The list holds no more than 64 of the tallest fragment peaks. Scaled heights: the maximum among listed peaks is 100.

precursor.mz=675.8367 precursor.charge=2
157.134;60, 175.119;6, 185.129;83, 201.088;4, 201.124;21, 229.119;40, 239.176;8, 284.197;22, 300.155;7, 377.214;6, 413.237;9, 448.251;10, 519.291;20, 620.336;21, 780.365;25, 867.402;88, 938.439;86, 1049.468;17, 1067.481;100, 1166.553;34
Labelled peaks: {"y1": 175.119, "y3": 377.214, "y4": 448.251, "y5": 519.291, "y6": 620.336, "y7": 780.365, "y8": 867.402, "y9": 938.439, "y10": 1067.481, "y11": 1166.553, "b2": 185.129, "b3": 284.197, "b4": 413.237, "y10-H2O": 1049.468, "a2": 157.134, "internal EA": 201.088, "internal VE-CO": 201.124, "internal VE": 229.119, "internal VEA": 300.155}
Sequence: ALVEASC[+57.0215]TAATTR
Estimated probability: 99%
Mods: carbamidomethylation on C7 | Formula: C54H95N17O21S | Calculated mass: 1349.6609 Da | Precursor mass error: -1.5 ppm | Matched intensity: 99% | Bonds covered: 10 of 12 | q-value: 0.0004 | Residues the ladder does not order: A1-L2

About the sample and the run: The proteins underwent trypsin digestion. Acquisition instrument: Q Exactive.